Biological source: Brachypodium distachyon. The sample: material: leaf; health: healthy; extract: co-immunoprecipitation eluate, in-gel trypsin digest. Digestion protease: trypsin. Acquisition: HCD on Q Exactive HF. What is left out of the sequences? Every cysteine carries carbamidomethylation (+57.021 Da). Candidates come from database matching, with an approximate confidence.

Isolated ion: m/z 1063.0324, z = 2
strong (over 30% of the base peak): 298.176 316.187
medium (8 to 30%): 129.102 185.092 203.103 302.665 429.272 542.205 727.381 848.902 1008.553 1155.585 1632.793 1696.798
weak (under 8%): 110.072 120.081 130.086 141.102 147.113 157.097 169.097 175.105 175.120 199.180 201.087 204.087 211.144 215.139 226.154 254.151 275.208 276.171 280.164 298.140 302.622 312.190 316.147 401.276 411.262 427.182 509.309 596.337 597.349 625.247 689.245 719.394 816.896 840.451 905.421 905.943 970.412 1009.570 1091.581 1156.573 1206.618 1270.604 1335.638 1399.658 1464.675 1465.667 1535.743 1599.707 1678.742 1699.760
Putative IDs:
  TTILPAEEDM[Oxidation]PAIMSSFKK	99%
Mods: oxidation on M10
Molecular formula: C93H153N21O31S2
Theoretical neutral mass: 2124.0483 Da
Precursor error: +0.9 ppm
Matched intensity: 81%
Bond coverage: 13 of 18
Observed mass: 2124.050 Da
Peaks accounted for: {"147.11": "y1", "275.21": "y2", "509.31": "y4", "596.34": "y5", "727.38": "y6", "840.45": "y7", "1008.55": "y9", "1155.59": "y10", "1270.60": "y11", "1399.66": "y12", "1696.80": "y15", "848.90": "y15^2+", "203.10": "b2", "316.19": "b3", "429.27": "b4", "129.10": "y1-H2O", "130.09": "y1-NH3", "1206.62": "y11-CH4SO", "1535.74": "y14-CH4SO", "1632.79": "y15-CH4SO", "816.90": "y15-CH4SO^2+", "185.09": "b2-H2O", "298.18": "b3-H2O", "411.26": "b4-H2O", "175.11": "a2", "401.28": "a4", "141.10": "PA-CO internal", "169.10": "PA internal", "201.09": "AE internal", "211.14": "LP internal", "215.14": "TI internal", "276.17": "FK internal", "298.14": "PAE internal", "427.18": "PAEE internal", "542.21": "PAEED internal", "689.25": "PAEEDM[Oxidation] internal", "120.08": "immonium F"}